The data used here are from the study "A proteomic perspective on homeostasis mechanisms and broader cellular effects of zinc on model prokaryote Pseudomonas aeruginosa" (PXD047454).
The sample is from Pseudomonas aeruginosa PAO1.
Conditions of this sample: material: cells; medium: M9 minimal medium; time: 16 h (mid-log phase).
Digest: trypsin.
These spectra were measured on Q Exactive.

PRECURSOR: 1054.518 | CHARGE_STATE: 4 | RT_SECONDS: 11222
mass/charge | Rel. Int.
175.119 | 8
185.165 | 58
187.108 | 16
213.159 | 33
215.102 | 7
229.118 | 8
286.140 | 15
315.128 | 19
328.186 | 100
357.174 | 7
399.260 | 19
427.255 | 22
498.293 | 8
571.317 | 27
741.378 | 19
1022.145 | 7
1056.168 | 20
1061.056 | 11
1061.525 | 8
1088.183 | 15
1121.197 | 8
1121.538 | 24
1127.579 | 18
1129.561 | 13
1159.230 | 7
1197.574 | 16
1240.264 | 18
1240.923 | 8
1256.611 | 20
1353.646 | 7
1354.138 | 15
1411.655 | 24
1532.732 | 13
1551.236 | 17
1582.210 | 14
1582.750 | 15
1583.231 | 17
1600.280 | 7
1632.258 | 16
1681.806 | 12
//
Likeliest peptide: LVDVAQDLVVTEIDC[+57.0215]GTEHGLLM[+15.9949]SPHIEGGDVVEPLGER (fairly confident, 90%)
Molecular formula: C180H292N48O64S2 | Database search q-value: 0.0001 | From protein: DNA-directed RNA polymerase subunit beta' (rpoC, Q9HWC9) | Position in protein: 800-838 | Organism: Pseudomonas aeruginosa | Observed mass: 4214.043 Da | Order taken from the database: L1-V2, Q6-D7, V10-E18, H19-I27, G29-E34, P35-E38
Matched peaks:
328.186,b3
185.165,a2
213.159,b2
571.317,y5
1121.538,y31+++ M+1
427.255,b4
1256.611,y12
315.128,int(AQD)
741.378,b7
399.260,a4
1127.579,y11
187.108,int(VD-CO)
1088.183,y30+++
286.140,int(DVA)
1129.561,y21++
229.118,int(DL)
175.119,y1
498.293,b5
1121.197,y31+++
215.102,int(VD)
357.174,int(QDL)